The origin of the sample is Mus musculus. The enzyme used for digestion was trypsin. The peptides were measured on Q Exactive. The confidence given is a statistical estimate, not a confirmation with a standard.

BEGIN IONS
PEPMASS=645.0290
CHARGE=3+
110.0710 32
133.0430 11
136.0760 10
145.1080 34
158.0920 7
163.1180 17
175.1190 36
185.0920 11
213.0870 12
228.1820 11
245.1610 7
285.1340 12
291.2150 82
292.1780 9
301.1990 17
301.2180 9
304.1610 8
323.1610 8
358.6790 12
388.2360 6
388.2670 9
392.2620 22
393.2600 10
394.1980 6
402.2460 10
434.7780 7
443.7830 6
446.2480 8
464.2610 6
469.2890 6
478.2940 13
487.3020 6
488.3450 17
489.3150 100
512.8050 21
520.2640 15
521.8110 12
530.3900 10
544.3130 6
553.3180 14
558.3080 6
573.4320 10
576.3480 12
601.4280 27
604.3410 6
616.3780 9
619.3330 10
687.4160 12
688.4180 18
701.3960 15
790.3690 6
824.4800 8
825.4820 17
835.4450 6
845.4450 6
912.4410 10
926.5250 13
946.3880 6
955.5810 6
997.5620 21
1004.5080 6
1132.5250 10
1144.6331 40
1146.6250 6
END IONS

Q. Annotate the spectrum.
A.
* 133.0430 = imm. C(cam)
* 145.1080 = intact tag
* 245.1610 = y3++
* 291.2150 = y1
* 301.2180 = b3++
* 392.2620 = y2
* 393.2600 = b5++
* 434.7780 = b6-H2O++
* 443.7830 = b6++
* 478.2940 = b7-H2O++
* 487.3020 = b7++
* 488.3450 = b2
* 489.3150 = y3
* 558.3080 = b8-H2O++
* 573.4320 = a3
* 601.4280 = b3
* 604.3410 = y4
* 701.3960 = y5
* 955.5810 = b7-H2O

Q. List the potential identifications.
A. (+144.10)-AK(+144.10)LPSTSC(+57.02)VPDPTK(+144.10)
P(correct): 0.99

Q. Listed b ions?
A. b2, b3, b5, b6 and b7.

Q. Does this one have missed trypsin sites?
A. 1 found, after K2.

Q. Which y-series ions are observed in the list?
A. y1, y2, y3, y4 and y5.

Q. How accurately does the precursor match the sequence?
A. We calculate m/z 645.0311, so the error is -3.3 ppm.